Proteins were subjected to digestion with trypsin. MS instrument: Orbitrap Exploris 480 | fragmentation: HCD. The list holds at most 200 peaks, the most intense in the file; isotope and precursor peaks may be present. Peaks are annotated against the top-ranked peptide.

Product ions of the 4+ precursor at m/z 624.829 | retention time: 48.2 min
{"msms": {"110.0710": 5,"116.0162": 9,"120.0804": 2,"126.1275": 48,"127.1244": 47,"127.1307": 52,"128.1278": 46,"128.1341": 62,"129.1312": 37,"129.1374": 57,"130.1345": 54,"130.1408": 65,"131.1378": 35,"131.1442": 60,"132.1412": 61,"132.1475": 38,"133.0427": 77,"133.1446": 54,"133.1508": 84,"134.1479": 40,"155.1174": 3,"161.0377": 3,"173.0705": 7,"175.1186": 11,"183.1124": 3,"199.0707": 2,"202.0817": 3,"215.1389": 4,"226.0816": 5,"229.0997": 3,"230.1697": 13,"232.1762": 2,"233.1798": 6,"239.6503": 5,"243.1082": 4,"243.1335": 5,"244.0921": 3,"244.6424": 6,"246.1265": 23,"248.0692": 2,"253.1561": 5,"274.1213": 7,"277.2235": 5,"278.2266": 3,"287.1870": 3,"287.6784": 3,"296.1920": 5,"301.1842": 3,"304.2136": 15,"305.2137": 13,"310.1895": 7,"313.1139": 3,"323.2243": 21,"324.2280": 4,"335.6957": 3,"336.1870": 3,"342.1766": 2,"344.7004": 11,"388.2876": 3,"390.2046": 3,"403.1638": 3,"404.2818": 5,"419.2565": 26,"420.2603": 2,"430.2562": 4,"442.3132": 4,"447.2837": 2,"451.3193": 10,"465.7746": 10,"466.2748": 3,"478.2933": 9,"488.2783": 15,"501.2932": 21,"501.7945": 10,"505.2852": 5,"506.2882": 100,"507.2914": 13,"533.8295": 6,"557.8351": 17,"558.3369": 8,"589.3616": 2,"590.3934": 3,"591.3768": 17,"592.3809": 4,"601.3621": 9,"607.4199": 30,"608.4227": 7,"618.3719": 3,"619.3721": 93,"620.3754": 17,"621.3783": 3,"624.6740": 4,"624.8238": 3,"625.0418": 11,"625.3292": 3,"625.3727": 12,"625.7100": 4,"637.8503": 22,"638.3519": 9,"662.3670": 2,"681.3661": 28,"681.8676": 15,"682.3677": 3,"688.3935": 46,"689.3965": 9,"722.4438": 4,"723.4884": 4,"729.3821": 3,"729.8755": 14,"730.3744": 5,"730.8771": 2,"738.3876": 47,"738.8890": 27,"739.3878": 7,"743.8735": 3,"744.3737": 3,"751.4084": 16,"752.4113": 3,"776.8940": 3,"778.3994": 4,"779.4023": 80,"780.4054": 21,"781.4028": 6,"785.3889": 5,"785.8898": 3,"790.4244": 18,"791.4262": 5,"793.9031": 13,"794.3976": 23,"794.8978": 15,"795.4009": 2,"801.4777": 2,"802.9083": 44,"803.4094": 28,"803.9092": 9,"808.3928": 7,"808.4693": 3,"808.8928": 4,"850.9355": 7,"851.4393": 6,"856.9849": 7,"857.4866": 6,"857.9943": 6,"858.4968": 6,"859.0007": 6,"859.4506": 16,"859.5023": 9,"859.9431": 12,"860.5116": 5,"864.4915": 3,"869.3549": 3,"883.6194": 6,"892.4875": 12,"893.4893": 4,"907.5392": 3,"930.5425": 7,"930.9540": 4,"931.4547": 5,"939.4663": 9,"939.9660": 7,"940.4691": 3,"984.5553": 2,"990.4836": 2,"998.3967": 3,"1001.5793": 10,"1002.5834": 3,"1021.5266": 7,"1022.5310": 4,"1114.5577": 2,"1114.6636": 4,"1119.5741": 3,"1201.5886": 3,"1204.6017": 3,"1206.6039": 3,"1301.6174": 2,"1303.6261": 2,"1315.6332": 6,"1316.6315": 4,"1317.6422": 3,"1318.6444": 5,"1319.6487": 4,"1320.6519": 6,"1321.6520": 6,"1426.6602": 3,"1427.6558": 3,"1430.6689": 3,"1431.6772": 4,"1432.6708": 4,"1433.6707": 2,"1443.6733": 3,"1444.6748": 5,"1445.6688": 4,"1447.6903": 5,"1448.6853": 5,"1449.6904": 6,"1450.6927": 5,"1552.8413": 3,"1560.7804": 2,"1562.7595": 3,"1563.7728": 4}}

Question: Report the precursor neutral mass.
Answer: 2495.287 Da, which is the difference m/z − 1.00728 multiplied by 4.

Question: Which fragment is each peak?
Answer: 110.0710 is immonium H; 126.1275 is reporter ion; 127.1244 is reporter ion; 127.1307 is reporter ion; 128.1278 is reporter ion; 128.1341 is reporter ion; 129.1312 is reporter ion; 129.1374 is reporter ion; 130.1345 is reporter ion; 130.1408 is reporter ion; 131.1378 is reporter ion; 131.1442 is reporter ion; 132.1412 is reporter ion; 132.1475 is reporter ion; 133.0427 is immonium C(cam); 133.1446 is reporter ion; 133.1508 is reporter ion; 134.1479 is reporter ion; 175.1186 is y1; 202.0817 is int NS; 215.1389 is int IE-CO; 226.0816 is int EN-H2O; 243.1335 is int IE; 244.0921 is int EN; 246.1265 is int LC(+57.02)-CO; 248.0692 is int SC(+57.02); 274.1213 is int LC(+57.02); 304.2136 is y2++; 305.2137 is tag ion; 403.1638 is int C(+57.02)IE; 419.2565 is b1; 420.2603 is b1 isotope; 430.2562 is y4++; 465.7746 is y5++; 466.2748 is y5++ isotope; 478.2933 is a2; 488.2783 is b2-H2O; 501.2932 is y6++; 501.7945 is y6++ isotope; 506.2882 is b2; 507.2914 is b2 isotope; 557.8351 is y7++; 558.3369 is y7++ isotope; 590.3934 is y2-NH3; 591.3768 is a3; 592.3809 is a3 isotope; 601.3621 is b3-H2O; 607.4199 is y2; 608.4227 is y2 isotope; 619.3721 is b3; 620.3754 is b3 isotope; 621.3783 is b3 2nd isotope; 624.8238 is precursor++++; 637.8503 is y8++; 638.3519 is y8++ isotope; 681.3661 is y9++; 681.8676 is y9++ isotope; 682.3677 is y9++ 2nd isotope; 722.4438 is y3; 729.3821 is y10-H2O++; 729.8755 is y10-NH3++; 730.3744 is y10-NH3++ isotope; 730.8771 is y10-NH3++ 2nd isotope; 738.3876 is y10++; 738.8890 is y10++ isotope; 739.3878 is y10++ 2nd isotope; 751.4084 is a4; 752.4113 is a4 isotope; 779.4023 is b4; 780.4054 is b4 isotope; 781.4028 is b4 2nd isotope; 793.9031 is y11-H2O++; 794.3976 is y11-NH3++; 794.8978 is y11-NH3++ isotope; 795.4009 is y11-NH3++ 2nd isotope; 802.9083 is y11++; 803.4094 is y11++ isotope; 803.9092 is y11++ 2nd isotope; 850.9355 is y12-NH3++; 851.4393 is y12-NH3++ isotope; 859.4506 is y12++; 859.5023 is y4; 860.5116 is y4 isotope; 864.4915 is a5; 892.4875 is b5; 893.4893 is b5 isotope; 930.5425 is y5; 930.9540 is y13-NH3++; 931.4547 is y13-NH3++ isotope; 939.4663 is y13++; 939.9660 is y13++ isotope; 940.4691 is y13++ 2nd isotope; 984.5553 is y6-NH3; 1001.5793 is y6; 1002.5834 is y6 isotope; 1021.5266 is b6; 1022.5310 is b6 isotope; 1114.6636 is y7; 1204.6017 is b8-H2O

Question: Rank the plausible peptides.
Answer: {"(+304.21)-NSLC(+57.02)IENSC(+57.02)IAAHDK(+304.21)R": "very strong"}

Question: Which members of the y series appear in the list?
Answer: y1, y2, y3, y4, y5, y6, y7, y8, y9, y10, y11, y12 and y13.

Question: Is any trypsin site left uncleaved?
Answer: 1 left uncut: after K15.